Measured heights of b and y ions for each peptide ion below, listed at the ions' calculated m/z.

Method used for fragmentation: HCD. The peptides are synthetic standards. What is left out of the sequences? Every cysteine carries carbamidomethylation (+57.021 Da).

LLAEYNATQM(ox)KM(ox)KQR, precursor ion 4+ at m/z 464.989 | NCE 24
<peaks>
175.12 / 15 [y1],
227.18 / 240 [b2],
298.21 / 29 [b3],
303.18 / 8 [y2],
361.52 / 17 [y8+++],
385.20 / 32 [y9+++],
423.21 / 12 [y10+++],
427.22 / 21 [y6++],
427.26 / 29 [b4],
431.27 / 12 [y3],
477.57 / 227 [y11+++],
491.25 / 63 [y7++],
520.58 / 69 [y12+++],
541.78 / 241 [y8++],
544.26 / 999 [y13+++],
577.29 / 198 [y9++],
578.31 / 54 [y4],
581.96 / 262 [y14+++],
590.32 / 10 [b5],
634.32 / 242 [y10++],
704.36 / 25 [b6],
715.85 / 715 [y11++],
775.40 / 8 [b7],
780.37 / 243 [y12++],
815.89 / 75 [y13++]
</peaks>

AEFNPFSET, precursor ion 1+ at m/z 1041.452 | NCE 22
<peaks>
201.09 / 10 [b2],
336.14 / 10 [y3],
348.16 / 8 [b3],
462.20 / 77 [b4],
483.21 / 6 [y4],
559.25 / 64 [b5],
580.26 / 999 [y5],
694.30 / 163 [y6],
706.32 / 204 [b6],
793.35 / 210 [b7],
841.37 / 81 [y7],
922.39 / 456 [b8]
</peaks>

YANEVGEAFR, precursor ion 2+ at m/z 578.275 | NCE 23
<peaks>
175.12 / 32 [y1],
235.11 / 292 [b2],
322.19 / 38 [y2],
349.15 / 123 [b3],
393.22 / 74 [y3],
461.22 / 167 [y8++],
478.19 / 267 [b4],
496.74 / 30 [y9++],
522.27 / 64 [y4],
577.26 / 213 [b5],
579.29 / 999 [y5],
634.28 / 14 [b6],
678.36 / 518 [y6],
763.33 / 15 [b7],
807.40 / 193 [y7],
834.36 / 13 [b8],
921.44 / 528 [y8],
981.43 / 12 [b9],
992.48 / 133 [y9]
</peaks>

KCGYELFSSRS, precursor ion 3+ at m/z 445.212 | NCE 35
<peaks>
106.05 / 47 [y1],
218.61 / 8 [y4++],
262.15 / 44 [y2],
289.13 / 31 [b2],
292.15 / 42 [y5++],
346.15 / 17 [b3],
349.18 / 272 [y3],
436.22 / 999 [y4],
509.22 / 124 [b4],
583.28 / 669 [y5],
638.26 / 329 [b5],
696.37 / 90 [y6],
751.34 / 168 [b6]
</peaks>

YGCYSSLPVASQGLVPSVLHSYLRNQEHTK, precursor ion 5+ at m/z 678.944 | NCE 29
<peaks>
147.11 / 21 [y1],
221.09 / 17 [b2],
248.16 / 20 [y2],
381.12 / 89 [b3],
385.22 / 22 [y3],
471.57 / 11 [y11+++],
542.29 / 11 [y13+++],
544.19 / 18 [b4],
571.30 / 27 [y14+++],
594.81 / 8 [y9++],
603.65 / 681 [y15+++],
631.22 / 19 [b5],
636.67 / 129 [y16+++],
638.33 / 39 [y10++],
642.32 / 8 [y5],
674.37 / 17 [y17+++],
693.38 / 51 [y18+++],
706.86 / 86 [y11++],
718.25 / 42 [b6],
763.40 / 74 [y12++],
788.75 / 9 [y21+++],
812.93 / 24 [y13++],
831.33 / 159 [b7],
854.13 / 67 [y23+++],
856.45 / 68 [y14++],
904.97 / 999 [y15++],
912.46 / 11 [y7],
928.39 / 20 [b8],
954.51 / 128 [y16++],
1011.05 / 26 [y17++],
1027.46 / 47 [b9],
1039.56 / 119 [y18++],
1098.49 / 14 [b10],
1147.11 / 14 [y20++],
1182.62 / 20 [y21++]
</peaks>

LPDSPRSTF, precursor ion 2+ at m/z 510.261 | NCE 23
<peaks>
166.09 / 6 [y1],
211.14 / 19 [b2],
267.13 / 1 [y2],
304.16 / 1 [y5++],
326.17 / 10 [b3],
354.17 / 1 [y3],
377.20 / 1 [b7++],
405.19 / 3 [y7++],
413.20 / 9 [b4],
427.72 / 8 [b8++],
453.72 / 317 [y8++],
510.26 / 999 [b5],
510.27 / 999 [y4],
607.32 / 17 [y5],
666.36 / 1 [b6],
694.35 / 16 [y6],
753.39 / 1 [b7],
809.38 / 40 [y7],
854.44 / 3 [b8],
906.43 / 23 [y8]
</peaks>

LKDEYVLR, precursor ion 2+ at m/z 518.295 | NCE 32
<peaks>
175.12 / 88 [y1],
242.19 / 118 [b2],
288.20 / 36 [y2],
357.21 / 55 [b3],
387.27 / 53 [y3],
461.75 / 518 [y7++],
486.26 / 10 [b4],
550.33 / 151 [y4],
649.32 / 4 [b5],
679.38 / 193 [y5],
748.39 / 10 [b6],
794.40 / 999 [y6],
861.47 / 4 [b7],
922.50 / 68 [y7]
</peaks>

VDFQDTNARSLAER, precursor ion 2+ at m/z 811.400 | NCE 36
<peaks>
175.12 / 385 [y1],
215.10 / 88 [b2],
304.16 / 25 [y2],
362.17 / 25 [b3],
375.20 / 53 [y3],
401.73 / 19 [y7++],
458.75 / 24 [y8++],
488.28 / 53 [y4],
509.28 / 560 [y9++],
566.79 / 75 [y10++],
575.31 / 117 [y5],
630.82 / 23 [y11++],
704.35 / 999 [y12++],
761.87 / 49 [y13++],
1047.49 / 22 [b9],
1447.68 / 56 [b13]
</peaks>

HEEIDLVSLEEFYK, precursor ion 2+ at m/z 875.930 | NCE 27
<peaks>
147.11 / 167 [y1],
267.11 / 999 [b2],
310.18 / 344 [y2],
396.15 / 373 [b3],
457.24 / 243 [y3],
462.23 / 32 [b8++],
509.24 / 312 [b4],
518.77 / 41 [b9++],
583.29 / 114 [b10++],
586.29 / 215 [y4],
624.26 / 367 [b5],
647.81 / 67 [b11++],
715.33 / 139 [y5],
721.35 / 14 [b12++],
737.35 / 280 [b6],
807.40 / 33 [y13++],
828.41 / 129 [y6],
836.41 / 504 [b7],
915.45 / 599 [y7],
923.45 / 136 [b8],
1014.51 / 295 [y8],
1036.53 / 86 [b9],
1127.60 / 247 [y9],
1165.57 / 142 [b10],
1242.63 / 454 [y10],
1294.62 / 252 [b11],
1355.71 / 305 [y11],
1441.68 / 188 [b12],
1484.75 / 757 [y12],
1604.75 / 85 [b13],
1613.79 / 334 [y13]
</peaks>

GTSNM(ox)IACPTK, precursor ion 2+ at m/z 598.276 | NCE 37
<peaks>
147.11 / 251 [y1],
159.08 / 130 [b2],
248.16 / 153 [y2],
345.21 / 999 [y3],
360.15 / 18 [b4],
418.70 / 16 [y7++],
505.24 / 401 [y4],
507.19 / 41 [b5],
576.28 / 619 [y5],
689.37 / 418 [y6],
836.40 / 121 [y7],
950.44 / 44 [y8],
1037.48 / 23 [y9]
</peaks>

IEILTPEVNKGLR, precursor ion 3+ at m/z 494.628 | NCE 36
<peaks>
175.12 / 92 [y1],
237.16 / 5 [y4++],
243.13 / 557 [b2],
288.20 / 6 [y2],
294.18 / 8 [y5++],
343.72 / 9 [y6++],
345.22 / 107 [y3],
356.22 / 62 [b3],
408.24 / 62 [y7++],
456.77 / 749 [y8++],
473.32 / 75 [y4],
507.29 / 195 [y9++],
563.83 / 10 [y10++],
587.36 / 222 [y5],
620.37 / 7 [y11++],
686.43 / 368 [y6],
815.47 / 239 [y7],
895.51 / 55 [b8],
912.53 / 999 [y8],
1013.57 / 234 [y9],
1126.66 / 81 [y10]
</peaks>

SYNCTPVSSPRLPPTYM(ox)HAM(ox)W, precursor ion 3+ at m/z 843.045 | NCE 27
<peaks>
251.10 / 155 [b2],
352.13 / 12 [y2],
365.15 / 91 [b3],
423.17 / 13 [y3],
525.18 / 61 [b4],
560.23 / 23 [y4],
583.24 / 24 [y9++],
626.22 / 36 [b5],
681.83 / 11 [b12++],
707.26 / 8 [y5],
766.36 / 106 [y12++],
809.88 / 66 [y13++],
853.39 / 141 [y14++],
902.93 / 34 [y15++],
951.46 / 999 [y16++],
1001.98 / 292 [y17++],
1068.43 / 12 [y8],
1081.99 / 160 [y18++],
1139.02 / 177 [y19++],
1165.48 / 42 [y9]
</peaks>

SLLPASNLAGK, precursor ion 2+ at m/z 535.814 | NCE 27
<peaks>
147.11 / 6 [y1],
201.12 / 712 [b2],
204.13 / 17 [y2],
275.17 / 11 [y3],
314.21 / 214 [b3],
330.69 / 2 [y7++],
379.21 / 945 [y8++],
388.26 / 7 [y4],
411.26 / 4 [b4],
435.76 / 333 [y9++],
482.30 / 3 [b5],
502.30 / 10 [y5],
569.33 / 1 [b6],
589.33 / 43 [y6],
660.37 / 57 [y7],
757.42 / 999 [y8],
796.46 / 1 [b8],
870.50 / 83 [y9]
</peaks>